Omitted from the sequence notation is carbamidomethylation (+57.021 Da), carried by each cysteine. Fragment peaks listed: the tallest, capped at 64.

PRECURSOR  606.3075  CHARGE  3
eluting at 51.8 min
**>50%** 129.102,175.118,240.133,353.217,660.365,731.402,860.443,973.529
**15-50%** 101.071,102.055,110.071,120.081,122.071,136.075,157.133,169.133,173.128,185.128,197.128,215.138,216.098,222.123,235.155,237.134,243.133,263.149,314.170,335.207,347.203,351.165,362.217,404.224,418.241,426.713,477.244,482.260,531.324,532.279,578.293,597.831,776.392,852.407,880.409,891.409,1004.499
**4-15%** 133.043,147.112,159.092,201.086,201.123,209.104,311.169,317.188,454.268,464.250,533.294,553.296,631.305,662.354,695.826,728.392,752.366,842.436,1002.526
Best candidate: IAQLEEQLDNETKER at M+1 (uncertain); alternatively IAQ[+0.9840]LEEQLDNETKER (uncertain)
Protein: Myosin-9 (MYH9, P35579)
Ion assignments (best match): {"y1": 175.118, "y4": 533.294, "y5": 662.354, "y6": 776.392, "y7": 891.409, "y8": 1004.499, "y10^2": 631.305, "y11^2": 695.826, "y12^2": 752.366, "b2": 185.128, "a2": 157.133, "immonium Q": 101.071, "immonium E": 102.055}

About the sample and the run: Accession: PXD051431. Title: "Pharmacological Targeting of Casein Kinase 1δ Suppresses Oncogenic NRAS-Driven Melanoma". Material from Homo sapiens was analysed. Sample conditions: material: cells; treatment: bait: FLAG-S-USP46; extract: tandem affinity purification (anti-FLAG then S-protein). Digestion protease: trypsin. The mass spectrometer used was Q Exactive, with HCD as the fragmentation method.